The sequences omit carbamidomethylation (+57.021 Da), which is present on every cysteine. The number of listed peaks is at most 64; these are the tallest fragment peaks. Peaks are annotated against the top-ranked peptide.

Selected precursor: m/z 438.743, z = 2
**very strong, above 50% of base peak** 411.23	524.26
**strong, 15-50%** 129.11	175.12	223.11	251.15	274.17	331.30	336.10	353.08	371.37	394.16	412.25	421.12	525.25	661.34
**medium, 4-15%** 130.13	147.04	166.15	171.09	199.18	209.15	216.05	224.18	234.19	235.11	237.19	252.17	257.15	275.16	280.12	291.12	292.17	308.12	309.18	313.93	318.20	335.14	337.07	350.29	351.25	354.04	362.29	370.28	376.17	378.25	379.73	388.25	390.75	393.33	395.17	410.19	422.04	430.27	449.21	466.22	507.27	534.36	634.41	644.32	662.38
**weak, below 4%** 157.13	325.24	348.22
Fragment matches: y1 175.12, y2 274.17, y3 411.23, y4 524.26, y5 661.34, y5(2+) 331.30, y6(2+) 388.25, b2 216.05, b3 353.08, b4 466.22, y1-H2O 157.13, y2-NH3 257.15, y3-NH3 394.16, y4-NH3 507.27, y5-NH3 644.32, b3-H2O 335.14, b3-NH3 336.10, b4-NH3 449.21, b3 13C 354.04, y3-NH3 13C 395.17, y3 13C 412.25, y4 13C 525.25, y5 13C 662.38
Ranking: {"TNHIHVR": 0.99}
PTMs: none | Molecular formula: C37H61N15O10 | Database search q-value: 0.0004 | Peptide ends: one end was not made by the enzyme

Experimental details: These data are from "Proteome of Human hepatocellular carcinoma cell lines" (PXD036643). The sample was taken from Homo sapiens. Conditions of this sample: run type: fraction series; strain: HCCLM3; material: cultured cells; health: hepatocellular carcinoma; medium: DMEM with 10% fetal bovine serum; extract: whole-cell lysate tryptic peptides, high-pH reversed-phase fractionated; fraction: 4. Digestion enzyme: trypsin. These are HCD spectra acquired on Q Exactive HF. Expect fragment mass errors of up to 0.5 m/z.